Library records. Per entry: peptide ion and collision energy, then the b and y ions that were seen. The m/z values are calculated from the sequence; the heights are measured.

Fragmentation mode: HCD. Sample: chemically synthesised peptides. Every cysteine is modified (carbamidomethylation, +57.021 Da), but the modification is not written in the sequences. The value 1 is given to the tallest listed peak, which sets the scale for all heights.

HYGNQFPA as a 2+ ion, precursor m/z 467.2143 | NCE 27
187.108:1.00 <y2>
236.601:0.02 <b4²⁺>
300.630:0.05 <b5²⁺>
301.130:0.08 <b2>
334.176:0.03 <y3>
358.151:0.01 <b3>
374.164:0.01 <b6²⁺>
472.194:0.06 <b4>
600.253:0.47 <b5>
747.321:0.46 <b6>

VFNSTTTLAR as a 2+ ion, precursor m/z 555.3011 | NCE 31
175.119:0.05 <y1>
246.156:0.04 <y2>
247.144:0.27 <b2>
359.240:0.03 <y3>
361.187:0.06 <b3>
432.233:0.01 <y8²⁺>
448.219:0.02 <b4>
460.288:0.08 <y4>
505.767:0.01 <y9²⁺>
549.267:0.01 <b5>
561.336:0.22 <y5>
662.383:0.23 <y6>
749.415:0.40 <y7>
863.458:1.00 <y8>
864.446:0.25 <b8>
1010.527:0.13 <y9>

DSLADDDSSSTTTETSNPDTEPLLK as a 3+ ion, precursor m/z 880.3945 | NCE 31
147.113:0.29 <y1>
203.066:0.41 <b2>
260.197:0.17 <y2>
316.150:0.35 <b3>
387.187:0.15 <b4>
456.755:0.17 <y8²⁺>
470.334:1.00 <y4>
599.376:0.11 <y5>
700.424:0.27 <y6>
815.451:0.13 <y7>
912.504:0.82 <y8>
954.458:0.11 <y18²⁺>
1026.547:0.22 <y9>
1113.579:0.09 <y10>
1162.517:0.06 <y22²⁺>
1214.626:0.15 <y11>

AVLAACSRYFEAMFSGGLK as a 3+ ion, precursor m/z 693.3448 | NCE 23
147.113:0.04 <y1>
171.113:0.35 <b2>
260.197:0.07 <y2>
284.197:0.23 <b3>
355.234:0.14 <b4>
370.194:0.01 <y7²⁺>
374.240:0.02 <y4>
415.221:0.07 <b8²⁺>
426.271:0.07 <b5>
461.272:0.05 <y5>
496.753:0.03 <b9²⁺>
543.768:0.01 <y10²⁺>
570.287:0.04 <b10²⁺>
586.302:0.03 <b6>
608.340:0.17 <y6>
634.808:0.11 <b11²⁺>
670.327:0.13 <b12²⁺>
673.334:0.01 <b7>
703.350:0.02 <y12²⁺>
739.381:0.12 <y7>
746.866:0.11 <y13²⁺>
810.418:0.16 <y8>
826.882:0.29 <y14²⁺>
829.435:0.04 <b8>
862.400:0.67 <y15²⁺>
897.919:0.83 <y16²⁺>
939.460:0.13 <y9>
954.461:1.00 <y17²⁺>
992.498:0.04 <b9>
1086.529:0.03 <y10>
1139.567:0.03 <b10>

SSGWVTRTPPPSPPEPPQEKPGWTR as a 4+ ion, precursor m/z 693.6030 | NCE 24
175.071:0.17 <b2>
175.119:0.12 <y1>
418.172:0.07 <b4>
486.749:0.24 <b9²⁺>
506.928:1.00 <y13³⁺>
517.241:0.11 <b5>
535.275:0.37 <b10²⁺>
583.801:0.16 <b11²⁺>
598.315:0.64 <y10²⁺>
600.641:0.23 <y16³⁺>
616.320:0.18 <y5>
627.317:0.83 <b12²⁺>
632.992:0.62 <y17³⁺>
711.362:0.38 <y12²⁺>
752.390:0.25 <y20³⁺>
759.889:0.80 <y13²⁺>
785.413:0.56 <y21³⁺>
803.405:0.23 <y14²⁺>
847.440:0.22 <y22³⁺>
851.931:0.62 <y15²⁺>
866.431:0.17 <b24³⁺>
866.447:0.17 <y23³⁺>
873.458:0.19 <y7>
875.437:0.47 <b8>
900.457:0.36 <y16²⁺>
1253.627:0.27 <b12>

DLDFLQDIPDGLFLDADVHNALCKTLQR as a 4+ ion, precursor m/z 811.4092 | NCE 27
175.119:0.08 <y1>
229.118:0.16 <b2>
303.178:0.02 <y2>
344.145:0.41 <b3>
416.262:0.02 <y3>
491.214:0.24 <b4>
509.268:0.02 <y13³⁺>
547.611:0.02 <y14³⁺>
552.303:0.02 <y9²⁺>
585.305:0.03 <y15³⁺>
604.298:0.14 <b5>
620.833:0.05 <y10²⁺>
634.328:0.06 <y16³⁺>
670.367:0.09 <y11²⁺>
691.030:0.02 <y18³⁺>
727.880:0.03 <y12²⁺>
732.356:0.07 <b6>
761.723:1.00 <y20³⁺>
763.399:0.13 <y13²⁺>
799.418:0.14 <y21³⁺>
805.435:0.08 <y6>
820.912:0.27 <y14²⁺>
847.383:0.08 <b7>
877.454:0.25 <y15²⁺>
880.446:0.09 <y23³⁺>
909.443:0.02 <b24³⁺>
918.141:0.02 <y24³⁺>
950.989:0.24 <y16²⁺>
960.467:0.07 <b8>
1005.506:0.02 <y26³⁺>
1007.531:0.03 <y17²⁺>
1036.041:0.12 <y18²⁺>
1093.555:0.09 <y19²⁺>
1103.599:0.07 <y9>
1142.081:0.68 <y20²⁺>
1198.623:0.04 <y21²⁺>
1229.568:0.02 <b11>
1256.137:0.05 <y22²⁺>
1320.166:0.02 <y23²⁺>
1339.726:0.02 <y11>

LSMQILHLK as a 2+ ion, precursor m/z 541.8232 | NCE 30
147.113:0.48 <y1>
201.123:0.70 <b2>
260.197:0.30 <y2>
376.245:0.09 <y6²⁺>
397.256:0.54 <y3>
441.765:0.80 <y7²⁺>
460.222:0.23 <b4>
485.281:0.69 <y8²⁺>
510.340:0.58 <y4>
573.307:0.10 <b5>
623.424:0.82 <y5>
751.482:0.88 <y6>
823.449:0.25 <b7>
882.523:1.00 <y7>
936.534:0.09 <b8>
969.555:0.97 <y8>

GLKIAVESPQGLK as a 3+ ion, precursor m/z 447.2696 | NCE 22
147.113:0.06 <y1>
171.113:0.09 <b2>
223.142:0.01 <y4²⁺>
242.168:0.01 <b5²⁺>
260.197:0.01 <y2>
271.668:0.53 <y5²⁺>
291.702:0.05 <b6²⁺>
299.208:0.02 <b3>
315.184:0.34 <y6²⁺>
317.218:0.17 <y3>
356.224:0.12 <b7²⁺>
379.706:0.03 <y7²⁺>
399.740:0.07 <b8²⁺>
412.292:0.13 <b4>
429.240:0.03 <y8²⁺>
445.277:0.08 <y4>
448.266:0.01 <b9²⁺>
483.329:0.78 <b5>
512.295:0.02 <b10²⁺>
521.301:0.01 <y10²⁺>
540.806:0.01 <b11²⁺>
542.330:1.00 <y5>
582.397:0.58 <b6>
585.348:0.29 <y11²⁺>
597.348:0.01 <b12²⁺>
629.362:0.84 <y6>
641.890:0.01 <y12²⁺>
711.440:0.27 <b7>
758.404:0.43 <y7>
798.472:0.07 <b8>
857.473:0.02 <y8>
928.510:0.01 <y9>
1023.583:0.01 <b10>
1041.594:0.01 <y10>
1080.605:0.01 <b11>

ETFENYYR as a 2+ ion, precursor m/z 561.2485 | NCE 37
175.119:0.61 <y1>
231.098:0.11 <b2>
308.148:0.01 <y4²⁺>
338.182:0.44 <y2>
378.166:0.02 <b3>
446.203:0.01 <y6²⁺>
501.246:0.42 <y3>
615.289:1.00 <y4>
744.331:0.76 <y5>
891.400:0.50 <y6>
992.447:0.05 <y7>

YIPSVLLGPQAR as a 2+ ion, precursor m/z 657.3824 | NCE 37
175.119:0.99 <y1>
471.267:0.30 <y4>
528.289:1.00 <y5>
641.373:0.65 <y6>
754.457:0.52 <y7>
853.525:0.26 <y8>
940.550:0.48 <b9>
940.557:0.48 <y9>
1037.610:0.64 <y10>

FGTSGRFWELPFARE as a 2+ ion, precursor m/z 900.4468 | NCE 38
148.060:0.43 <y1>
205.097:0.27 <b2>
304.162:0.16 <y2>
375.199:0.18 <y3>
606.299:0.32 <b6>
619.320:0.70 <y5>
732.404:0.63 <y6>
861.446:0.38 <y7>
939.447:0.15 <b8>
1047.526:0.30 <y8>
1068.490:1.00 <b9>
1181.574:0.72 <b10>
1194.594:0.45 <y9>

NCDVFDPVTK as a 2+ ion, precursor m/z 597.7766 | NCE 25
147.113:0.07 <y1>
248.160:0.15 <y2>
275.081:0.70 <b2>
347.229:0.02 <y3>
390.108:0.41 <b3>
403.226:0.01 <y7²⁺>
444.282:0.65 <y4>
489.176:0.27 <b4>
540.755:0.29 <y9²⁺>
559.309:0.30 <y5>
636.245:0.04 <b5>
706.377:0.88 <y6>
751.272:0.09 <b6>
805.445:0.40 <y7>
920.472:1.00 <y8>
947.393:0.02 <b8>
1048.440:0.02 <b9>
1080.503:0.02 <y9>

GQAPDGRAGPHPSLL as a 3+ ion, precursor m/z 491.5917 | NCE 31
132.102:0.13 <y1>
186.087:1.00 <b2>
245.186:0.11 <y2>
257.124:0.22 <b3>
429.271:0.55 <y4>
502.785:0.34 <y10²⁺>
522.752:0.04 <b11²⁺>
560.299:0.51 <y11²⁺>
608.825:0.96 <y12²⁺>
644.344:0.45 <y13²⁺>
1119.591:0.04 <y11>

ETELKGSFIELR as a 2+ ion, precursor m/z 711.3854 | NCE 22
175.119:0.09 <y1>
231.098:0.05 <b2>
288.203:0.48 <y2>
360.140:0.41 <b3>
417.246:0.07 <y3>
473.224:0.25 <b4>
475.277:0.11 <y8²⁺>
530.330:0.05 <y4>
531.819:0.28 <y9²⁺>
596.340:0.20 <y10²⁺>
601.319:0.09 <b5>
646.864:0.39 <y11²⁺>
677.398:0.08 <y5>
745.373:0.03 <b7>
764.430:0.11 <y6>
821.452:1.00 <y7>
892.441:0.02 <b8>
949.547:0.28 <y8>
1005.525:0.03 <b9>
1062.631:0.10 <y9>
1134.568:0.18 <b10>
1191.673:0.03 <y10>
1247.652:0.02 <b11>